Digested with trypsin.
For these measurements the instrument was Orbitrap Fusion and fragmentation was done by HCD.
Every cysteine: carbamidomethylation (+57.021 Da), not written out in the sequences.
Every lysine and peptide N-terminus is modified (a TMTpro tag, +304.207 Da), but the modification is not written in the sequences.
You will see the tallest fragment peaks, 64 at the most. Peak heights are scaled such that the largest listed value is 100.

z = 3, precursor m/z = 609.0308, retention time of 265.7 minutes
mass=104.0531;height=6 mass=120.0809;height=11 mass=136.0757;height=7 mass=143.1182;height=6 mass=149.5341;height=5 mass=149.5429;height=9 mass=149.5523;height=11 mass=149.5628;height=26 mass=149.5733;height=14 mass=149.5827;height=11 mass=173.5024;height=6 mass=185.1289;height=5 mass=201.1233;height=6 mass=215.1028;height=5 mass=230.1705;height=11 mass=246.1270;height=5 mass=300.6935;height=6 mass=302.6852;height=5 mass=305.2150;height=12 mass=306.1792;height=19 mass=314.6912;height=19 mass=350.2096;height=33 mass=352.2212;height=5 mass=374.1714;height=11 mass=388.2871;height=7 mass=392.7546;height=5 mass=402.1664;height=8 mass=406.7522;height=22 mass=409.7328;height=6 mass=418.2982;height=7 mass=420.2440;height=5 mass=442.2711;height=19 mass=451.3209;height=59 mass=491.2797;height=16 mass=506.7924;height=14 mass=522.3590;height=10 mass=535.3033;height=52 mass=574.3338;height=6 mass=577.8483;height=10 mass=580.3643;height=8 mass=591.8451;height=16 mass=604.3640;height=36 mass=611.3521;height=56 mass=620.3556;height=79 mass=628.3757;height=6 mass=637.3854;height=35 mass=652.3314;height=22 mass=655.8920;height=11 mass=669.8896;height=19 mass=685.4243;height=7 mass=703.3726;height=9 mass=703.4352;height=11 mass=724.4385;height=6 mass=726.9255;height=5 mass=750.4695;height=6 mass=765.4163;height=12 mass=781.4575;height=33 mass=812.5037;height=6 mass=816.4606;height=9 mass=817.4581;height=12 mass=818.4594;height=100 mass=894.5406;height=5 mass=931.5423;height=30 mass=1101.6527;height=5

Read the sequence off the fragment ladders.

The uncharged mass of the precursor at m/z 609.0308 (3+) is 1824.071 Da.

The y-ion series, read from the C-terminus, with a start of 19.018 (water plus a proton):
y1 451.3209: +432.3031 = K(+304.21)
y2 611.3521: +160.0312 = C(+57.02)
y3 724.4385: +113.0864 = L/I
y4 781.4575: +57.0190 = G
y5 894.5406: +113.0831 = L/I
What is left from the last y ion to MH+: 930.54 = a gap of unknown composition

The b ions, taken from the N-terminus, build up from a proton (1.007):
b1 420.2440: +419.2367 = D with the terminal +304.21
b2 491.2797: +71.0357 = A
b3 604.3640: +113.0843 = L/I
b4 703.4352: +99.0712 = V
b5 818.4594: +115.0242 = D
b6 931.5423: +113.0829 = L/I
b8 1101.6527: +170.1104 = a gap that may be A + V, or G + L/I (this step gives no order)
Between the last b ion and the whole peptide (MH+ - H2O): 705.41 = a gap of unknown composition

The matched sequence, DALVDIIGICK, has a theoretical mass of 1824.068 Da. The masses do not tell L from I, so that choice is not read from the ladders.

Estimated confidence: 99%
Fragment matches: {"305.2150": "cleaved tag", "306.1792": "y(2) 2+", "420.2440": "b(1)", "451.3209": "y(1)", "491.2797": "b(2)", "604.3640": "b(3)", "611.3521": "y(2)", "685.4243": "b(4)-H2O", "703.4352": "b(4)", "724.4385": "y(3)", "781.4575": "y(4)", "818.4594": "b(5)", "894.5406": "y(5)", "931.5423": "b(6)", "1101.6527": "b(8)"}